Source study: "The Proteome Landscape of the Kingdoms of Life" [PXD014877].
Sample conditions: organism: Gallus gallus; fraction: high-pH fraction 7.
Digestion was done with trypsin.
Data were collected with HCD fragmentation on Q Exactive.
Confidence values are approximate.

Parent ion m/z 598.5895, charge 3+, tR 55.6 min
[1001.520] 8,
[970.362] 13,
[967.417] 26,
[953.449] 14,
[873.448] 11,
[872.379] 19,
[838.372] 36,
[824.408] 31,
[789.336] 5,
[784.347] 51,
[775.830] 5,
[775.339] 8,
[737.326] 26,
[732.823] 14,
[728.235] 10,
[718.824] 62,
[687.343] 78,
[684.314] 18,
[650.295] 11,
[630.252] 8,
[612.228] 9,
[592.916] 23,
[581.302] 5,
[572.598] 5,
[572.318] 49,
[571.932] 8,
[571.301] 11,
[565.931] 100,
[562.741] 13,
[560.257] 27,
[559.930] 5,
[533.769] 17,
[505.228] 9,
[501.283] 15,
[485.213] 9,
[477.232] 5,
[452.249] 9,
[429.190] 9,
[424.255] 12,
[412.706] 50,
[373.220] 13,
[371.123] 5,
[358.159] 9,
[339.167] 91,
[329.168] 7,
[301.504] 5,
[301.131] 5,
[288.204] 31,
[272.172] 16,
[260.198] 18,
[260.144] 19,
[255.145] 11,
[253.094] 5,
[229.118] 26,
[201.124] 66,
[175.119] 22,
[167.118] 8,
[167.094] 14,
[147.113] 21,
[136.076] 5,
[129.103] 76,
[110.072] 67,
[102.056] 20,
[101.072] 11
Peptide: KMS[Phospho]GEDLEHDAQTPR
Match probability: 0.99
Theoretical neutral mass: 1792.7451 Da | Residues whose order the peaks leave open: K1-M2, G4-D6
Fragment annotation: 175.119 (y1 +R), 272.172 (y2 +P), 373.220 (y3 +T), 501.283 (y4 +Q), 572.318 (y5 +A), 687.343 (y6 +D), 824.408 (y7 +H), 412.706 (y7++), 953.449 (y8 +E), 477.232 (y8++), 533.769 (y9++ +L), 684.314 (y12++ +GED), 260.144 (b2 +KM), 728.235 (b6), 970.362 (b8 +LE), 255.145 (y2-NH3), 718.824 (y13-H3PO4++), 784.347 (y14-H3PO4++), 329.168 (b3-H3PO4), 630.252 (b6-H3PO4), 872.379 (b8-H3PO4), 505.228 (b9-H3PO4++), 562.741 (b10-H3PO4++), 565.931 (parent-H3PO4+++), 592.916 (parent-NH3+++), 201.124 (internal DL-CO), 229.118 (internal DL), 253.094 (internal HD), 101.072 (immonium Q), 102.056 (immonium E), 110.072 (immonium H)